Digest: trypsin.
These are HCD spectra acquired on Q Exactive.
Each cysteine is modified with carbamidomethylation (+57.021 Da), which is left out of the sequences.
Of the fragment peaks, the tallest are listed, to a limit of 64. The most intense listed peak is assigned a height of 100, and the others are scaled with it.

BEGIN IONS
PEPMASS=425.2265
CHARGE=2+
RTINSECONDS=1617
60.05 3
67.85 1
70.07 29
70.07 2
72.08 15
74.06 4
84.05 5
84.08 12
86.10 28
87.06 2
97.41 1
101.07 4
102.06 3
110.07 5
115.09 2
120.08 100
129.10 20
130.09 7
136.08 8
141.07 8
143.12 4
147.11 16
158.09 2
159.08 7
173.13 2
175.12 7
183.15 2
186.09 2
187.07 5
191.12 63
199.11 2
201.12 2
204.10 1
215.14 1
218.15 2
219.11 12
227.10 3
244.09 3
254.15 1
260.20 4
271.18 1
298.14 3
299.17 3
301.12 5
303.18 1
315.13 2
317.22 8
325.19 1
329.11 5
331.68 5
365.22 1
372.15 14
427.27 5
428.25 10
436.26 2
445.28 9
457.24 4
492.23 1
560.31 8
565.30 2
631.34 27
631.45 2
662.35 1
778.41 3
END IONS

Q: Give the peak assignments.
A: {"immonium Q-NH3": 84.05, "immonium K-NH3": 84.08, "immonium L/I": 86.10, "immonium Q": 101.07, "immonium F": 120.08, "y1-H2O": 129.10, "y1-NH3": 130.09, "y1": 147.11, "int QG-CO": 158.09, "int AD-CO": 159.08, "int QG": 186.09, "int AD": 187.07, "a2": 191.12, "b2": 219.11, "int DQ": 244.09, "y2": 260.20, "int QGI": 299.17, "int DQG": 301.12, "int ADQ": 315.13, "y3": 317.22, "int ADQG": 372.15, "y4-H2O": 427.27, "y4-NH3": 428.25, "y4": 445.28, "y5": 560.31, "y6": 631.34, "y7": 778.41}

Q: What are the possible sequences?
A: AFADQGIK 99%

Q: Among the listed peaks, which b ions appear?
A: b2.

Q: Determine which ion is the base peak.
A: m/z 120.08 corresponds to immonium F, i.e. the immonium ion of phenylalanine.

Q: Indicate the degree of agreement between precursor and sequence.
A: Using the theoretical m/z of 425.2269, one obtains an error of -0.9 ppm.